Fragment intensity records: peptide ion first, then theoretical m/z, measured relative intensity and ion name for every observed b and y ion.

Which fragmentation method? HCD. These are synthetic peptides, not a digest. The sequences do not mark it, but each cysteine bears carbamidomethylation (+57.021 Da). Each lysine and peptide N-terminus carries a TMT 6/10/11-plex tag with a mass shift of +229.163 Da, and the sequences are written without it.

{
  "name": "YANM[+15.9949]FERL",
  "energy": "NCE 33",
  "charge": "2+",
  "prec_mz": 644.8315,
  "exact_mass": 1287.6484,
  "m_z": [288.2030, 578.3136, 393.2336, 579.2842, 464.2707, 725.3490, 564.3140, 872.4174, 1001.4600, 896.4294, 132.1019, 417.2456, 825.3923],
  "intensity": [100.00, 100.00, 83.35, 55.57, 44.43, 44.43, 27.78, 22.22, 22.22, 16.66, 11.11, 11.11, 11.11],
  "assignment": ["y(2)+", "b(3)+", "b(1)+", "b(7)++", "b(2)+", "b(4)+", "y(4)+", "b(5)+", "b(6)+", "y(7)+", "y(1)+", "y(3)+", "y(6)+"]
}

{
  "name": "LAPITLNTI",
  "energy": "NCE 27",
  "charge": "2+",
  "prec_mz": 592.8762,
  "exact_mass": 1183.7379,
  "m_z": [725.4759, 838.5599, 624.4282, 952.6029, 233.1496, 414.2914, 347.1925, 343.2543, 132.1019, 460.2766, 1053.6505, 511.3441],
  "intensity": [100.00, 87.01, 54.98, 50.00, 43.99, 25.00, 11.00, 4.00, 3.00, 3.00, 3.00, 2.00],
  "assignment": ["b(5)+", "b(6)+", "b(4)+", "b(7)+", "y(2)+", "b(2)+", "y(3)+", "b(1)+", "y(1)+", "y(4)+", "b(8)+", "b(3)+"]
}

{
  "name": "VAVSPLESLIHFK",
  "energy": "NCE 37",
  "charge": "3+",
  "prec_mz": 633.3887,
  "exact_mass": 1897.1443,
  "m_z": [523.3442, 660.4031, 330.7052, 586.3762, 376.2757, 1012.5876, 773.4871, 499.3441, 796.5130, 1125.6716, 925.5556, 1238.7557, 400.2757, 329.2386, 387.2472, 973.6032, 487.3052, 656.8950, 886.5712, 688.4109, 1102.6458, 785.4637, 1312.7826, 443.7892, 551.8265, 700.4109, 1399.8147],
  "intensity": [100.00, 87.99, 64.01, 64.01, 47.00, 32.01, 27.00, 25.00, 25.00, 18.01, 16.00, 14.00, 13.00, 10.00, 8.00, 7.00, 6.00, 5.00, 5.00, 4.00, 4.00, 3.00, 3.00, 2.00, 2.00, 2.00, 1.00],
  "assignment": ["y(2)+", "y(3)+", "y(3)++", "b(4)+", "y(1)+", "b(8)+", "y(4)+", "b(3)+", "b(6)+", "b(9)+", "b(7)+", "b(10)+", "b(2)+", "b(1)+", "y(4)++", "y(6)+", "y(6)++", "y(9)++", "y(5)+", "b(11)++", "y(7)+", "y(12)++", "y(9)+", "y(5)++", "y(7)++", "y(10)++", "y(10)+"]
}

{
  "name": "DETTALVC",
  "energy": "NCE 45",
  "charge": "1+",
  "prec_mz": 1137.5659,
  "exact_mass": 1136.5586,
  "m_z": [345.1971, 474.2397, 575.2874, 676.3351, 747.3722, 179.0485, 278.1169, 860.4563],
  "intensity": [100.00, 77.00, 58.01, 56.98, 21.00, 14.00, 4.00, 2.00],
  "assignment": ["b(1)+", "b(2)+", "b(3)+", "b(4)+", "b(5)+", "y(1)+", "y(2)+", "b(6)+"]
}

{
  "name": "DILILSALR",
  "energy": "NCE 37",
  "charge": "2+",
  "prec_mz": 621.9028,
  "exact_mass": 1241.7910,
  "m_z": [175.1190, 684.4493, 571.3653, 345.1971, 898.6084, 797.5334, 458.2812, 785.5244, 884.5654, 672.4403, 559.3562, 955.6025, 1068.6866, 446.2722, 288.2030, 359.2401],
  "intensity": [100.00, 99.02, 91.02, 75.00, 64.01, 46.00, 40.99, 40.99, 32.01, 27.00, 22.00, 21.00, 15.00, 12.00, 6.00, 5.00],
  "assignment": ["y(1)+", "b(4)+", "b(3)+", "b(1)+", "y(8)+", "b(5)+", "b(2)+", "y(7)+", "b(6)+", "y(6)+", "y(5)+", "b(7)+", "b(8)+", "y(4)+", "y(2)+", "y(3)+"]
}

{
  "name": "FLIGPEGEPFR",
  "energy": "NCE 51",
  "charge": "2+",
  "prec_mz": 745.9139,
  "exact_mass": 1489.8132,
  "m_z": [377.2386, 175.1190, 490.3227, 419.2401, 660.4282, 603.4067, 605.3042, 322.1874, 888.4210, 831.3995, 886.5236],
  "intensity": [100.00, 50.00, 46.00, 26.00, 18.01, 11.00, 7.00, 5.00, 2.00, 1.00, 1.00],
  "assignment": ["b(1)+", "y(1)+", "b(2)+", "y(3)+", "b(4)+", "b(3)+", "y(5)+", "y(2)+", "y(8)+", "y(7)+", "b(6)+"]
}

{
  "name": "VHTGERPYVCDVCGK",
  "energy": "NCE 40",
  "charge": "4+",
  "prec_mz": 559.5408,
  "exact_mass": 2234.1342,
  "m_z": [433.2972, 593.3278, 772.3799, 376.2757, 329.2386, 585.3169, 634.8511, 466.2975, 455.2588, 297.1676, 233.6524, 692.3962, 714.8664, 753.4092, 284.1762, 390.5470, 807.4232, 188.6415, 217.1522, 312.6870, 377.2083, 423.5698, 503.7852, 567.3452, 624.3667, 741.8734, 821.9141, 909.5104],
  "intensity": [100.00, 89.01, 68.02, 35.01, 26.00, 26.00, 18.99, 14.00, 10.00, 9.00, 6.00, 6.00, 6.00, 6.00, 3.00, 3.00, 3.00, 2.00, 2.00, 2.00, 2.00, 2.00, 2.00, 2.00, 2.00, 1.00, 1.00, 1.00],
  "assignment": ["y(2)+", "y(3)+", "b(11)++", "y(1)+", "b(1)+", "b(8)++", "b(9)++", "b(2)+", "b(6)++", "y(3)++", "b(2)++", "y(4)+", "b(10)++", "b(5)+", "b(3)++", "b(8)+++", "y(5)+", "y(1)++", "y(2)++", "b(4)++", "b(5)++", "b(9)+++", "b(7)++", "b(3)+", "b(4)+", "y(10)++", "b(12)++", "b(6)+"]
}

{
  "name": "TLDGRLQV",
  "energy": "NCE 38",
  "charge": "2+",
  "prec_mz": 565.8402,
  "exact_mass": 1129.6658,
  "m_z": [572.3515, 559.3289, 386.7294, 507.3007, 331.2179, 444.3019, 246.1448, 616.3503, 687.3784, 800.4625, 443.2714, 118.0863],
  "intensity": [100.00, 88.87, 38.89, 22.22, 19.45, 16.66, 8.33, 8.33, 8.33, 8.33, 5.55, 2.78],
  "assignment": ["y(5)+", "b(3)+", "b(5)++", "b(7)++", "b(1)+", "b(2)+", "y(2)+", "b(4)+", "y(6)+", "y(7)+", "b(6)++", "y(1)+"]
}

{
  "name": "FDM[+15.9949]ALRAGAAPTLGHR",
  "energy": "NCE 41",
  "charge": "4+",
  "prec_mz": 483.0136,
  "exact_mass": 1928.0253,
  "m_z": [369.1993, 175.1190, 482.2834, 589.8131, 583.3311, 625.3317, 492.2656, 554.2946, 312.1779, 680.3839, 377.2386, 710.3381, 156.5926, 490.2653, 185.1033, 340.6956, 639.3010, 823.4221, 241.6453, 525.7838, 673.8580, 724.3819, 809.4346, 645.8731, 979.5233],
  "intensity": [100.00, 83.01, 72.02, 60.01, 58.01, 37.99, 37.01, 22.00, 15.00, 15.00, 10.00, 8.00, 7.00, 5.00, 4.00, 4.00, 4.00, 4.00, 3.00, 3.00, 2.00, 2.00, 2.00, 1.00, 1.00],
  "assignment": ["y(3)+", "y(1)+", "y(4)+", "b(9)++", "y(5)+", "b(10)++", "b(2)+", "b(8)++", "y(2)+", "y(6)+", "b(1)+", "b(4)+", "y(2)++", "b(6)++", "y(3)++", "y(6)++", "b(3)+", "b(5)+", "y(4)++", "b(7)++", "b(11)++", "b(12)++", "b(14)++", "y(13)++", "b(6)+"]
}